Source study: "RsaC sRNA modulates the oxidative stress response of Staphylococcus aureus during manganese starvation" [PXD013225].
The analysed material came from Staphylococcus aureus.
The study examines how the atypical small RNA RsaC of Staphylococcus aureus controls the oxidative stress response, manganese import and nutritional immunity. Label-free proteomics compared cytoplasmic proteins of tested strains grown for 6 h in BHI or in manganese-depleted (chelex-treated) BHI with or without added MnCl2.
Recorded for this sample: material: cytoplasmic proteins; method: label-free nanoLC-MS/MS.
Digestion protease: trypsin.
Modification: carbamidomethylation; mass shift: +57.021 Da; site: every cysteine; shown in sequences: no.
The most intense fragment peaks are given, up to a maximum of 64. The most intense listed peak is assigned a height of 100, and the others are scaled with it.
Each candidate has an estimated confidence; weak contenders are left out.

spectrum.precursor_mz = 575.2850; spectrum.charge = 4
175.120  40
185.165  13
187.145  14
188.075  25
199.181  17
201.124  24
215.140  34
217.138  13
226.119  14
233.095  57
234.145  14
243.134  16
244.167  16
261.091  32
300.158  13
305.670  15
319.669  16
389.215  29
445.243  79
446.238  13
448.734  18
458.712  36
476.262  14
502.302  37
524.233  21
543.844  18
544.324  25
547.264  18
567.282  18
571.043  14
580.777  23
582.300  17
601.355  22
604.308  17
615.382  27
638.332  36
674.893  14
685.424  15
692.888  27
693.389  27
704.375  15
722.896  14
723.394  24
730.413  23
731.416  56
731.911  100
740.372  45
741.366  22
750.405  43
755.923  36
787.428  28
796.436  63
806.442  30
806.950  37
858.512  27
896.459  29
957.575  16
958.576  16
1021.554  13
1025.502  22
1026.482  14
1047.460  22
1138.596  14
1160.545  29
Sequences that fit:
* SGKVEHYDMIIEGVGTHPNSK - secure, 99%
Modifications: none
Formula: C99H156N28O33S
Theoretical neutral mass: 2297.1110 Da
Precursor mass error: -0.1 ppm
Backbone bonds with an ion: 10 of 20
Protein: Coenzyme A disulfide reductase (cdr, Q99VC0)
Position in protein: 224-244
Taxon: Staphylococcus aureus
Precursor neutral mass: 2297.111 Da
Order taken from the database: S1-H6, Y7-D8, G13-V14, G15-T16, P18-N19, S20-K21
Peak labels: 234.145: y2; 300.158: internal IEG; 319.669: b6(2+); 445.243: y4; 448.734: y9(2+); 458.712: b8(2+); 524.233: b9(2+); 580.777: b10(2+); 582.300: y5; 638.332: b6; 740.372: y7; 896.459: y9; 1025.502: y10; 1047.460: b9; 1138.596: y11; 1160.545: b10